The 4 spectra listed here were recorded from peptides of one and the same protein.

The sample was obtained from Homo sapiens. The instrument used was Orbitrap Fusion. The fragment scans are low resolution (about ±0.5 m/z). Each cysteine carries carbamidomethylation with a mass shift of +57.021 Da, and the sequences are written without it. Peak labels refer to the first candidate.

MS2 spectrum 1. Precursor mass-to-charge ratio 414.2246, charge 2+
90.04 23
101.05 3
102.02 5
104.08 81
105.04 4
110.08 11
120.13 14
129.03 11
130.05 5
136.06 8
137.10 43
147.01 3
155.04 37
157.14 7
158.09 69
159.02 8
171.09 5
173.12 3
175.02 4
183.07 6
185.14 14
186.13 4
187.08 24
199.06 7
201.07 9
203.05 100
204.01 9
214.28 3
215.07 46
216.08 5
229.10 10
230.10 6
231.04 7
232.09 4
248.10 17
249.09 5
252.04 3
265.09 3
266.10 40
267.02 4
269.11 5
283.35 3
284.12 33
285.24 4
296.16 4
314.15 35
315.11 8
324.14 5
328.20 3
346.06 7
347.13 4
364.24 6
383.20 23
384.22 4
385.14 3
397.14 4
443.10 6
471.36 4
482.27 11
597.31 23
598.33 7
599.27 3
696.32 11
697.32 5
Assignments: 155.04 [y1], 284.12 [y2], 383.20 [y3], 482.27 [y4], 597.31 [y5], 696.32 [y6], 231.04 [b2], 346.06 [b3], 137.10 [y1-H2O], 266.10 [y2-H2O], 203.05 [a2], 384.22 [y3 M+1], 598.33 [y5 M+1], 697.32 [y6 M+1]
Peptide candidates:
1. MVDVVEK(+8), probability 99%

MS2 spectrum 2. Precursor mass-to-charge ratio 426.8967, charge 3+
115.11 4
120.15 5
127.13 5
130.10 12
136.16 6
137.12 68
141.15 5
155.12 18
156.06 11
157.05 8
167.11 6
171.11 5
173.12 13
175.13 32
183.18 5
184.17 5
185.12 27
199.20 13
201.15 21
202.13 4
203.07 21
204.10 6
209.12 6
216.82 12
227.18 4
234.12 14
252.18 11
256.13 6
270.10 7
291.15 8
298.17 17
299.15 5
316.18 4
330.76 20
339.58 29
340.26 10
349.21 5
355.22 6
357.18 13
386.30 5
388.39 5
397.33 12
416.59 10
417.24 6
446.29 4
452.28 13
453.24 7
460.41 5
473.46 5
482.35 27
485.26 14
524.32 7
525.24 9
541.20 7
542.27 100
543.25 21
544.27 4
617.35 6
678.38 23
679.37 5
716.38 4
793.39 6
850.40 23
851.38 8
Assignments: 185.12 [y1], 256.13 [y2], 357.18 [y3], 485.26 [y4], 542.27 [y5], 678.38 [y6], 339.58 [y6(2+)], 793.39 [y7], 397.33 [y7(2+)], 850.40 [y8], 482.35 [y9(2+)], 203.07 [b2], 316.18 [b3], 167.11 [y1-H2O], 524.32 [y5-H2O], 525.24 [y5-NH3], 330.76 [y6-H2O(2+)], 298.17 [b3-H2O], 175.13 [a2], 543.25 [y5 M+1], 679.37 [y6 M+1], 851.38 [y8 M+1]
Peptide candidates:
1. DSLLGDK(+8)GQTAR(+10), probability 99%

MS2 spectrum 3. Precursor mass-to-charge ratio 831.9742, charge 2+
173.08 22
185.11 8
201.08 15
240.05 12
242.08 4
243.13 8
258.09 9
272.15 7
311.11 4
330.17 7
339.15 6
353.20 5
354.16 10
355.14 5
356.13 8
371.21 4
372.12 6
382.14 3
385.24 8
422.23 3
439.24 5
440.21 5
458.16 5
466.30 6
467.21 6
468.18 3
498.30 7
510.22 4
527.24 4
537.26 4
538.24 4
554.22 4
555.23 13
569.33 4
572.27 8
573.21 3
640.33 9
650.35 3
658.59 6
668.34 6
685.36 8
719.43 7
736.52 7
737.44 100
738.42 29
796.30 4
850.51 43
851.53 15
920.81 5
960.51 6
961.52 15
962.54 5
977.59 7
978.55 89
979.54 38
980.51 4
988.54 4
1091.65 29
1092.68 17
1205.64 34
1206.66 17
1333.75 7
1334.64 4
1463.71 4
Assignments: 185.11 [y1], 272.15 [y2], 385.24 [y3], 498.30 [y4], 569.33 [y5], 640.33 [y6], 737.44 [y7], 850.51 [y8], 978.55 [y9], 1091.65 [y10], 1205.64 [y11], 1333.75 [y12], 201.08 [b2], 330.17 [b3], 458.16 [b4], 572.27 [b5], 685.36 [b6], 719.43 [y7-H2O], 960.51 [y9-H2O], 961.52 [y9-NH3], 440.21 [b4-H2O], 554.22 [b5-H2O], 555.23 [b5-NH3], 668.34 [b6-NH3], 796.30 [b7-NH3], 173.08 [a2], 573.21 [b5 M+1], 738.42 [y7 M+1], 851.53 [y8 M+1], 962.54 [y9-NH3 M+1], 979.54 [y9 M+1], 1092.68 [y10 M+1], 1206.66 [y11 M+1], 1334.64 [y12 M+1]
Peptide candidates:
1. SLEQNIQLPAALLSR(+10), probability 99%

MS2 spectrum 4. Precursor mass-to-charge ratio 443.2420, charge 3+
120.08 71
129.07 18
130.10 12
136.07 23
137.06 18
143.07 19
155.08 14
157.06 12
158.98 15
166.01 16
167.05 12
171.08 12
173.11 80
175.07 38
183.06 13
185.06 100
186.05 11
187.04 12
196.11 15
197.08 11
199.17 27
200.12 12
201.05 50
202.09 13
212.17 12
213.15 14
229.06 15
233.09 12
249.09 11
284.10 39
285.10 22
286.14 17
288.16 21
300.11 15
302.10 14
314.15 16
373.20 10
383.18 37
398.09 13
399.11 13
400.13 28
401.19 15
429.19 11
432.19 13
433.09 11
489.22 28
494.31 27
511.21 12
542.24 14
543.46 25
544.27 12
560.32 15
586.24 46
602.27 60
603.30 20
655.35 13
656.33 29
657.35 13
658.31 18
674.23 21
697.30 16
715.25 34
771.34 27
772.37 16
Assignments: 185.06 [y1], 286.14 [y2], 400.13 [y3], 586.24 [y5], 715.25 [y6], 201.05 [b2], 302.10 [b3], 511.21 [y4-H2O], 183.06 [b2-H2O], 284.10 [b3-H2O], 173.11 [a2], 373.20 [a4], 383.18 [b4-H2O or y3-NH3]
Peptide candidates:
1. SITVLVEGENTR(+10), probability 99%

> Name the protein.
DNA replication licensing factor MCM7 (MCM7, P33993).

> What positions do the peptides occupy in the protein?
SITVLVEGENTR (252-263), SLEQNIQLPAALLSR (500-514), MVDVVEK (621-627), DSLLGDKGQTAR (642-653).

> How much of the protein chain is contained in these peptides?
46 of 719 amino acid residues (6%).